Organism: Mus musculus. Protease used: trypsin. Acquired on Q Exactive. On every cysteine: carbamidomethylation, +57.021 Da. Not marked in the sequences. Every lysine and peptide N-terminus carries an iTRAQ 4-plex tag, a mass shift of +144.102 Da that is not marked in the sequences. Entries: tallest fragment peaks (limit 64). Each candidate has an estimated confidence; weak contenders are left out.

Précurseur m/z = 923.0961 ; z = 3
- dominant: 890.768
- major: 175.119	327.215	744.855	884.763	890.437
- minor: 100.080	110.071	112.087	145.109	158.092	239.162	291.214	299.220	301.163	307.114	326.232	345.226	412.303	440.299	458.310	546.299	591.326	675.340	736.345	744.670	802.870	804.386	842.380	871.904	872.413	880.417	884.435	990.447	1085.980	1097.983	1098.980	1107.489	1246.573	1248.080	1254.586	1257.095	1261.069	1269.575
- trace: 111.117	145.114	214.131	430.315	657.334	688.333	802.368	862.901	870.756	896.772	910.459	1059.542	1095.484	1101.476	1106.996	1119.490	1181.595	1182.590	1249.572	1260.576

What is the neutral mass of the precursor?
Neutral mass: 2766.266 Da; formula: (m/z − 1.00728) × 3.

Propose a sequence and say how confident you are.
#1 S[+79.9663]LLPEEDRDNVREGEEENLGSR	0.99

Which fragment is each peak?
890.77 = precursor-H3PO4+++ isotope | 175.12 = y1 | 890.44 = precursor-H3PO4+++ | 327.22 = b2-H3PO4 | 744.86 = y13++ | 440.30 = b3-H3PO4 | 872.41 = y15-NH3++ isotope | 990.45 = y9 | 804.39 = y7 | 871.90 = y15-NH3++ | 546.30 = y5 | 1248.08 = b21-H3PO4++ | 145.11 = cleaved tag | 112.09 = Imm-R-NH3 | 675.34 = y6 | 736.35 = y13-NH3++ | 158.09 = y1-NH3 | 301.16 = y3-H2O | 880.42 = y15++ | 1101.48 = y10-H2O | 1119.49 = y10 | 1182.59 = b9-H3PO4 isotope | 1107.00 = y19-NH3++ | 657.33 = y6-H2O | 1181.60 = b9-H3PO4 | 910.46 = b7-H3PO4 | 802.37 = y14++

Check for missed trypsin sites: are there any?
It contains 2, located after R8 and R12.

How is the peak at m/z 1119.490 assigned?
It is y10 at m/z 1119.490: the last 10 residues (EGEEENLGSR), charge 1+.